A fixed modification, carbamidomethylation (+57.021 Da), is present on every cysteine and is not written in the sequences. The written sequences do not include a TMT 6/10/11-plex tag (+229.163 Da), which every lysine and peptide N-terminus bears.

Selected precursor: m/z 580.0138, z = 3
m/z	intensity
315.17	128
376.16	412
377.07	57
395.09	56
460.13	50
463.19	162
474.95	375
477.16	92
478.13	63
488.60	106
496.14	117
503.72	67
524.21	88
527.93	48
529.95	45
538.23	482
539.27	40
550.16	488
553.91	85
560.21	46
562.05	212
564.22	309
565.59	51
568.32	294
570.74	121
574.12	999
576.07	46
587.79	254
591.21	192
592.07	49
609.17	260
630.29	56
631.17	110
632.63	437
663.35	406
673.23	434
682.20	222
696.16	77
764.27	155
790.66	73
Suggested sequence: RQDFSLVVSTK
Reliability: high, 98%
Monoisotopic mass: 1737.0191 Da
Error: +0.3 ppm
Bond coverage: 6 of 10
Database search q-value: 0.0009
Protein's organism: Mus musculus
Neutral mass: 1737.020 Da
Order not shown by the fragments: R1-D3, F4-L6
What each peak is: 376.16 is y1+ +K, 477.16 is y2+ +T, 564.22 is y3+ +S, 663.35 is y4+ +V, 315.17 is b3++ +RQD, 488.60 is b6++ +FSL, 538.23 is b7++ +V, 587.79 is b8++ +V, 631.17 is b9++ +S, 682.20 is b10++ +T, 460.13 is y2-NH3+, 496.14 is b2-H2O+, 574.12 is precursor-H2O+++, 377.07 is y1+ M+1

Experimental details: The sample was sourced from Mus musculus. Protease for the digest: trypsin. Note that fragmentation was by CID. Expect fragment mass errors of up to 0.5 m/z.